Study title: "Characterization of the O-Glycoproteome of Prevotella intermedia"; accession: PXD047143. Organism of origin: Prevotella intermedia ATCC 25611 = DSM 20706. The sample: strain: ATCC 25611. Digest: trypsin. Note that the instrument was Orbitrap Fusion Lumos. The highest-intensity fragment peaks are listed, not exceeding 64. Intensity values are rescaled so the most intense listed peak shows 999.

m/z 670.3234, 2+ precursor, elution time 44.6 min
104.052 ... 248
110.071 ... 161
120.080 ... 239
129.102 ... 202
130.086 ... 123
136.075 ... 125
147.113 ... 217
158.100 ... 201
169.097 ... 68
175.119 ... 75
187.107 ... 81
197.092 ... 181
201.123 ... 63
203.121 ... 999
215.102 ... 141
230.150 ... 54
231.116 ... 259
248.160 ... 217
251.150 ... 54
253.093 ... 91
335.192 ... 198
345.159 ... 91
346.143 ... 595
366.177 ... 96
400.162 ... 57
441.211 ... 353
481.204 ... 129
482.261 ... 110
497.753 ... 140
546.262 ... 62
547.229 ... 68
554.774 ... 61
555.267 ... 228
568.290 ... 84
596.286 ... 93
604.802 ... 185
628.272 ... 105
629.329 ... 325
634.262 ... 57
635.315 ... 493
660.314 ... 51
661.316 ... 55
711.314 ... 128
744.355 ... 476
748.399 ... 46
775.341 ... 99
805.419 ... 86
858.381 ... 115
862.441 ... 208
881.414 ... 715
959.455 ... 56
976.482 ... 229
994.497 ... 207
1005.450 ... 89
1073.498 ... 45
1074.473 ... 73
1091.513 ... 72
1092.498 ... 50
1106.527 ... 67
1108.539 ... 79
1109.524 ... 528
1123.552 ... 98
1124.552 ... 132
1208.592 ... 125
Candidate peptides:
1. MVN(deam)LHDFFSTK - 99%
Mods: deamidation on N3
Calculated monoisotopic mass: 1338.6278 Da
Matched intensity: 77%
Backbone bonds with an ion: 10 of 10
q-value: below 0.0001
Precursor neutral mass: 1338.632 Da
Residues the ladder does not order: none
What each peak is: 147.113: y_1, 248.160: y_2, 335.192: y_3, 482.261: y_4, 629.329: y_5, 744.355: y_6, 881.414: y_7, 441.211: y_7^2, 994.497: y_8, 497.753: y_8^2, 1109.524: y_9, 555.267: y_9^2, 1208.592: y_10, 604.802: y_10^2, 231.116: b_2, 346.143: b_3, 596.286: b_5, 711.314: b_6, 858.381: b_7, 1005.450: b_8, 129.102: y_1-H2O, 130.086: y_1-NH3, 230.150: y_2-H2O, 976.482: y_8-H2O, 1091.513: y_9-H2O, 546.262: y_9-H2O^2, 1074.473: b_9-H2O, 203.121: a_2, 568.290: a_5, 661.316: parent-H2O^2, 187.107: int VN(deam)-CO, 215.102: int VN(deam), 251.150: int LH, 253.093: int HD, 366.177: int N(deam)LH, 400.162: int HDF, 481.204: int N(deam)LHD, 547.229: int HDFF, 104.052: M immonium, 110.071: H immonium, 120.080: F immonium